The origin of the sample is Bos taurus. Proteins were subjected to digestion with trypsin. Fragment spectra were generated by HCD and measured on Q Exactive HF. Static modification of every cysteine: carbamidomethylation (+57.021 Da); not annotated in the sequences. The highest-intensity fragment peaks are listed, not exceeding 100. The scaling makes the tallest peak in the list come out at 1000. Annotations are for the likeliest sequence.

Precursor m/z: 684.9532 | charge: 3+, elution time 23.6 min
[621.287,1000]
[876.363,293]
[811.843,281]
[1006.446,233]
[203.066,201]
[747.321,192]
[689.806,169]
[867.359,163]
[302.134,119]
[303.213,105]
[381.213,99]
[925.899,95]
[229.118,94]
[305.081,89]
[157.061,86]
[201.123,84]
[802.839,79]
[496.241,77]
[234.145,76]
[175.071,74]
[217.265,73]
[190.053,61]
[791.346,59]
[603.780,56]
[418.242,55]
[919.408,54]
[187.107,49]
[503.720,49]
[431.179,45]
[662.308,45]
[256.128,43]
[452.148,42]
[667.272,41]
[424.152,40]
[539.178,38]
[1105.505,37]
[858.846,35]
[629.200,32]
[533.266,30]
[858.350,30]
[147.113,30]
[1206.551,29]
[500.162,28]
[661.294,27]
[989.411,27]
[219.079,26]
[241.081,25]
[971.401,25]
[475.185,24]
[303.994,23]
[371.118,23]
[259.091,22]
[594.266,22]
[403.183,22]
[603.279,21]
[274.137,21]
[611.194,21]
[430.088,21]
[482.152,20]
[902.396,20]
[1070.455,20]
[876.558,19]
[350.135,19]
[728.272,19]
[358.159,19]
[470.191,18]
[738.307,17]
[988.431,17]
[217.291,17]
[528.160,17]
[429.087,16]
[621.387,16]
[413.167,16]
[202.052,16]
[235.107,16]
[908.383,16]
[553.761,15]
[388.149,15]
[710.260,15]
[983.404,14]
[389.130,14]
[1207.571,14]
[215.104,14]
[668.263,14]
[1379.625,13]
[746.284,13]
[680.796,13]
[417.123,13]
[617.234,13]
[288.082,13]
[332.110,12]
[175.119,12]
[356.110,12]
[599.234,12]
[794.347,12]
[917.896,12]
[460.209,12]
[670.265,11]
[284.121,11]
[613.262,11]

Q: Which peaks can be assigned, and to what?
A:
147.113: y_1
303.213: y_2
418.242: y_3
533.266: y_4
662.308: y_5
791.346: y_6
919.408: y_7
460.209: y_7(2+)
1006.446: y_8
503.720: y_8(2+)
1105.505: y_9
1206.551: y_10
603.780: y_10(2+)
661.294: y_11(2+)
689.806: y_12(2+)
747.321: y_13(2+)
811.843: y_14(2+)
876.363: y_15(2+)
925.899: y_16(2+)
983.404: y_17(2+)
203.066: b_2
302.134: b_3
431.179: b_4
902.396: y_7-NH3
988.431: y_8-H2O
989.411: y_8-NH3
680.796: y_12-H2O(2+)
738.307: y_13-H2O(2+)
802.839: y_14-H2O(2+)
867.359: y_15-H2O(2+)
284.121: b_3-H2O
413.167: b_4-H2O
175.071: a_2
274.137: a_3
403.183: a_4
187.107: internal VS
201.123: internal TV
215.104: internal DV
229.118: internal VE
241.081: internal EE-H2O
259.091: internal EE
288.082: internal DGD
358.159: internal VEE
389.130: internal DGDT
417.123: internal EDGD

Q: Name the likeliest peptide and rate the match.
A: SDVEEDGDTVSQEEDDRK (very high, 99%)

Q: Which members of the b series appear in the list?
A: b2, b3 and b4.

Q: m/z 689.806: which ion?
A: That peak, m/z 689.806, is y_12(2+): the last 12 residues (GDTVSQEEDDRK), charge 2+.

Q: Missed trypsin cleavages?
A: After R17; 1 in total.